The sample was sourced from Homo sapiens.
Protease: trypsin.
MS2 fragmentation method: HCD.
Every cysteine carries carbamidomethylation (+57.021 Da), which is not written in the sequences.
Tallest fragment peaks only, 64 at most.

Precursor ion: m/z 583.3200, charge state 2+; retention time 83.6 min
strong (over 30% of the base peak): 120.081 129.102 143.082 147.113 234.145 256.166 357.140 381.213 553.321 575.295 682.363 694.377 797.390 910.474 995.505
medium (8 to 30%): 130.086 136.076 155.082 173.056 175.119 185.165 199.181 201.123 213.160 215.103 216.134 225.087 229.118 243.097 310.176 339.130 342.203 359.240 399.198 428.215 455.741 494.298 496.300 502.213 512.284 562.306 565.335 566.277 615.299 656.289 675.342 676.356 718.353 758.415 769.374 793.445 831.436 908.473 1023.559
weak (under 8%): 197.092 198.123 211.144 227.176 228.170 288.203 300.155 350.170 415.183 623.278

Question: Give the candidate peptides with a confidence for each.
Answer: [+43.0058]-VILDEGHAIR
Match confidence: 99%
Could also be: none

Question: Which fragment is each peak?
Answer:
143.08: b1+
175.12: y1+
228.17: a2+
256.17: b2+
288.20: y2+
342.20: int ILD
359.24: y3+
399.20: y7++
415.18: int LDEG
455.74: y8++
496.30: y4+
512.28: y9++
553.32: y5+
682.36: y6+
797.39: y7+
910.47: y8+
1023.56: y9+

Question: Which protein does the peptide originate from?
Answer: Helicase-like transcription factor (HLTF, Q14527), residues 554 to 563.

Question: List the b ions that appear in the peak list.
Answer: b1 and b2.